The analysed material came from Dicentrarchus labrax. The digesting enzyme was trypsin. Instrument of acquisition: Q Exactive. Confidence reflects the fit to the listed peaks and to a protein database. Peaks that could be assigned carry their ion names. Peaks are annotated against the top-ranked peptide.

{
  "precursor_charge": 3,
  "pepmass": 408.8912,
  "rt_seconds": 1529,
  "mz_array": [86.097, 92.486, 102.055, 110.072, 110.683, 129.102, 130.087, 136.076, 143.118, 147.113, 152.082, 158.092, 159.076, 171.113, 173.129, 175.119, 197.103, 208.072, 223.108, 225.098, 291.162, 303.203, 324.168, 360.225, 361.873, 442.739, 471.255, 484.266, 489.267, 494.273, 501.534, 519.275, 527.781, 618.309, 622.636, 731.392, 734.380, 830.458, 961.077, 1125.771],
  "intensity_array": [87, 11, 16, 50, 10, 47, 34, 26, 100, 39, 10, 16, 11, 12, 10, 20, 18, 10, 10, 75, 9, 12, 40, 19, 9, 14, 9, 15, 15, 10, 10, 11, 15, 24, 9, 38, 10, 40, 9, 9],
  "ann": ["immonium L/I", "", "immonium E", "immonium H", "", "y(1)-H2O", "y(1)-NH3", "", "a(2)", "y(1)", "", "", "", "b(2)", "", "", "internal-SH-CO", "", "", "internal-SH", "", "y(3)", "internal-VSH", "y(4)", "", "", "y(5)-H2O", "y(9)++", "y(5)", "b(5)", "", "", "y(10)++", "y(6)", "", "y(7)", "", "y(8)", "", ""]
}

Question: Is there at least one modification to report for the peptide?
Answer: No, there is none to report.

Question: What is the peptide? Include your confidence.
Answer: AVSHVLEEGGVK
Match confidence: 0.99
Could also be: none in contention